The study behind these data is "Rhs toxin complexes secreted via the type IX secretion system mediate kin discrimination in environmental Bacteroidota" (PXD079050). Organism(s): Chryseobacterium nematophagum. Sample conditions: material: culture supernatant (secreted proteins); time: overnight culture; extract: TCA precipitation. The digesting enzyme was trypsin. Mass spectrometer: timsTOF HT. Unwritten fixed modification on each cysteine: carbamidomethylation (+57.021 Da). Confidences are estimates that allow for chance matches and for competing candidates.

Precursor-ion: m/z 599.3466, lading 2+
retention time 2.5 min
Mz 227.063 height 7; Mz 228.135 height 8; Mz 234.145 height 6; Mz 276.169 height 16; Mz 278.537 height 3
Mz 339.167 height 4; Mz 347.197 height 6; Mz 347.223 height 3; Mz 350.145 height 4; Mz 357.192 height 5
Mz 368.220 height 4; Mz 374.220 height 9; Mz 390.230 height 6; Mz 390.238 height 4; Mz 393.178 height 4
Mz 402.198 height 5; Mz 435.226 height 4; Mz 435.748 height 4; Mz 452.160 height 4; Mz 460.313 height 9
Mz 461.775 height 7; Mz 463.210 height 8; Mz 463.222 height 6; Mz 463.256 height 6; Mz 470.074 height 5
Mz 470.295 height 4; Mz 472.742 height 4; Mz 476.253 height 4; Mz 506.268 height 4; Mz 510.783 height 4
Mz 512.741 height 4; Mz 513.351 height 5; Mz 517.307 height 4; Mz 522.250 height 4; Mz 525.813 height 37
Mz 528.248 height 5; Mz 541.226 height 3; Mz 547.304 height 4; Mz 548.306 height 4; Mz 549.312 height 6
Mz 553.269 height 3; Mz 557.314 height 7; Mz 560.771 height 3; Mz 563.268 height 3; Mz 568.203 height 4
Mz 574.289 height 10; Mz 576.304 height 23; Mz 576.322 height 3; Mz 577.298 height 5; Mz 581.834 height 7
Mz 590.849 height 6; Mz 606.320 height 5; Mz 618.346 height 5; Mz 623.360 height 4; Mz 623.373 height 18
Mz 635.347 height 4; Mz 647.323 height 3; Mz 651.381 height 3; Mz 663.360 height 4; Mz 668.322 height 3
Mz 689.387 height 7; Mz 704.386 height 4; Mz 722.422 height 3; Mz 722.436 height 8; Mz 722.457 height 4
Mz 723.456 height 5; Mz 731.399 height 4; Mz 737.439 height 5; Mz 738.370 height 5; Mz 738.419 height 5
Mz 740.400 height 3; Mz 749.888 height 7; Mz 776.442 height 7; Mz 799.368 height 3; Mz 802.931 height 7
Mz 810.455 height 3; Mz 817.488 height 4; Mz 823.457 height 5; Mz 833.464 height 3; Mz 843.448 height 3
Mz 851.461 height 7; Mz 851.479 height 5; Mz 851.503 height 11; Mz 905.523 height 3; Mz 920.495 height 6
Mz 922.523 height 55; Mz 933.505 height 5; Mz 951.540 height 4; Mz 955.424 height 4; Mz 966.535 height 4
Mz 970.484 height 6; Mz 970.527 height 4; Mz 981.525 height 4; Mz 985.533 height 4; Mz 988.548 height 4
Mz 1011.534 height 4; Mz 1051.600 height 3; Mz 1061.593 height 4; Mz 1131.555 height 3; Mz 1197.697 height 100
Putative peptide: FKAEVYILSK [99%]
Chemical formula: C58H92N12O15; Calculated mass: 1196.6805 Da; Precursor error: -1.6 ppm; Backbone bonds with an ion: 9 of 9; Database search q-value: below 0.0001; Protein match: Elongation factor Tu (tuf, A0A3M7TJ53); Protein positions: 306-315; Order not shown by the fragments: none
Peak identities: 234.145 -> y2; 276.169 -> b2; 347.223 -> y3; 390.238 -> internal-YIL; 460.313 -> y4; 476.253 -> b4; 517.307 -> y9-NH3(2+); 525.813 -> y9(2+); 557.314 -> b5-H2O; 623.373 -> y5; 722.436 -> y6; 738.370 -> b6; 833.464 -> b7-H2O; 851.461 -> b7; 851.479 -> y7; 922.523 -> y8; 1051.600 -> b9